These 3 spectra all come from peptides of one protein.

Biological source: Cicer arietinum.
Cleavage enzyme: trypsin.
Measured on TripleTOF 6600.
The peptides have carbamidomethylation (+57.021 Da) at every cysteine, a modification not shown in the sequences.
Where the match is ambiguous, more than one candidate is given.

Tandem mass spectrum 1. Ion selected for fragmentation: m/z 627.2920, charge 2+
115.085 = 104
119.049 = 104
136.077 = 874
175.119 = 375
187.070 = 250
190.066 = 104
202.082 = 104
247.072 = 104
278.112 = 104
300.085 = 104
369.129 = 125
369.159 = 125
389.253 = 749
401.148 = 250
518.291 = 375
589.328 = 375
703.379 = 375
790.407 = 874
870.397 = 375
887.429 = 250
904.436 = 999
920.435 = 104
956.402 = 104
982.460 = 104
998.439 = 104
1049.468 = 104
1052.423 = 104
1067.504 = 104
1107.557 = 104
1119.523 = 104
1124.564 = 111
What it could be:
1. EGYNSNAETLR [0.99]
Peak annotations:
  175.12 y1
  389.25 y3
  518.29 y4
  589.33 y5
  703.38 y6
  790.41 y7
  904.44 y8
  1067.50 y9
  187.07 b2
  887.43 y8-NH3
  202.08 internal NS
  278.11 internal YN
  136.08 imm. Y

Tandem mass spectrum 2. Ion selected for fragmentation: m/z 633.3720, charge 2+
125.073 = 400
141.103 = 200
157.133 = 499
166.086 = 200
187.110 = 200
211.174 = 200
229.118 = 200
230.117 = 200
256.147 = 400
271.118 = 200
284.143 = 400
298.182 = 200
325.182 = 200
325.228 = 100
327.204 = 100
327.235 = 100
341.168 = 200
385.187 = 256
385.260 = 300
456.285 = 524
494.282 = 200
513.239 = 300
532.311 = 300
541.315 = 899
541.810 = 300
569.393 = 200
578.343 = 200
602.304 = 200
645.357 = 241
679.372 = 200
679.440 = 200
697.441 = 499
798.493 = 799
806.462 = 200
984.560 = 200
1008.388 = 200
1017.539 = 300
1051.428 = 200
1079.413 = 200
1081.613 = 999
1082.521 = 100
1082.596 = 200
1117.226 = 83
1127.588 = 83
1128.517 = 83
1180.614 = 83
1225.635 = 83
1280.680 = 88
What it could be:
1. AIPWTQLAPIR [0.99]
Peak annotations:
  385.26 y3
  456.29 y4
  697.44 y6
  798.49 y7
  984.56 y8
  1081.61 y9
  541.32 y9++
  532.31 y9-H2O++
  679.37 b6-H2O
  157.13 a2
  385.19 internal PWT

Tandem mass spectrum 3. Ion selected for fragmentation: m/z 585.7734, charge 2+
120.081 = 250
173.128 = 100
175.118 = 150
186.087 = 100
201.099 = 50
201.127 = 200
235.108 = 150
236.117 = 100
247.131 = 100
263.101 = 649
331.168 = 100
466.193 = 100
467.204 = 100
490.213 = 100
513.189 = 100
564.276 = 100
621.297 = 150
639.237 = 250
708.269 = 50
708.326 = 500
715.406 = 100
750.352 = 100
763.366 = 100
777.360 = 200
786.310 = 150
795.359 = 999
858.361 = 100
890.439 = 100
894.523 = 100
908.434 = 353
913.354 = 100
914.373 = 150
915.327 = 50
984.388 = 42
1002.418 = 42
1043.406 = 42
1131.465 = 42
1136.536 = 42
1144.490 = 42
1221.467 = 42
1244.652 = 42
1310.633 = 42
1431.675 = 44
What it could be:
1. DFLSSGSQSSR [0.99]
Peak annotations:
  175.12 y1
  564.28 y5
  621.30 y6
  708.33 y7
  795.36 y8
  908.43 y9
  263.10 b2
  331.17 y3-H2O
  777.36 y8-H2O
  890.44 y9-H2O
  235.11 a2
  120.08 imm. F

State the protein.
Probable acyl-activating enzyme 18, peroxisomal (LOC101501829, A0A1S3EA93).

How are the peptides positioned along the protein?
DFLSSGSQSSR (334-344), AIPWTQLAPIR (373-383), EGYNSNAETLR (664-674).

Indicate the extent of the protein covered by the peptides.
The peptides cover 33 of the 727 residues, i.e. 5%.